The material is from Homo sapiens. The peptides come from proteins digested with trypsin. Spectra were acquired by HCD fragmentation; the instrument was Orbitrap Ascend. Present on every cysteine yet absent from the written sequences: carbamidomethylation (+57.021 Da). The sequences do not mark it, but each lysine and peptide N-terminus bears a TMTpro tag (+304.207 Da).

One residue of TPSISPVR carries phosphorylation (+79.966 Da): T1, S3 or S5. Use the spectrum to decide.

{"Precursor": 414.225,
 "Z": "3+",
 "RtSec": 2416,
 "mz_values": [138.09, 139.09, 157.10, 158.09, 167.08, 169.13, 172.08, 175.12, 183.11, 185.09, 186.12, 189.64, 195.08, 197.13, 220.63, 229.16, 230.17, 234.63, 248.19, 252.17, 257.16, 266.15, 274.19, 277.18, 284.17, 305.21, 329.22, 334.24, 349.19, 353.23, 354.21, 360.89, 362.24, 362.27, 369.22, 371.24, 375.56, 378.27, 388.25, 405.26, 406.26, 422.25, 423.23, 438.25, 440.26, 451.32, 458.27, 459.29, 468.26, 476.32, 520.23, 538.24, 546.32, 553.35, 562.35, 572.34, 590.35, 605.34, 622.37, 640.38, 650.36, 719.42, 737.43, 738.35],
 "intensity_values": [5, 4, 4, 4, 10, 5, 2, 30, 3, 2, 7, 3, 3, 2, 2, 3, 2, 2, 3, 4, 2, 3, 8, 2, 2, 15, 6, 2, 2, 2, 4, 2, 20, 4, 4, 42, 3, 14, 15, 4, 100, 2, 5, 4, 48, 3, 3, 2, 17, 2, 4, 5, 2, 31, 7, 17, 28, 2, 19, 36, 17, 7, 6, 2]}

The ion evidence from y4 at 538.24 and b3 at 590.35 matches a modified S5 and not a modification on S3. Agreement with b1 at 406.26, y4 at 538.24 and b3 at 590.35 is found for S5 but not for T1. The modified residue is S5: TPSIS[Phospho]PVR.

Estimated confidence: secure
Fragment assignments: {"int PS-CO": 157.10, "y1-NH3": 158.09, "int PS-H2O": 167.08, "int PV-CO": 169.13, "y1": 175.12, "int PS": 185.09, "y3²⁺": 186.12, "int PV": 197.13, "y4-H3PO4²⁺": 220.63, "y2-NH3": 257.16, "y2": 274.19, "y5-H3PO4²⁺": 277.18, "tag ion": 305.21, "y3-H2O": 353.23, "y3-NH3": 354.21, "y7-H3PO4²⁺": 369.22, "y3": 371.24, "a1": 378.27, "b1": 406.26, "y4-H3PO4": 440.26, "y4-H2O": 520.23, "y4": 538.24, "y5-H3PO4": 553.35, "a3": 562.35, "b3-H2O": 572.34, "b3": 590.35, "y6-H3PO4": 640.38, "y7-H3PO4": 737.43, "y6": 738.35}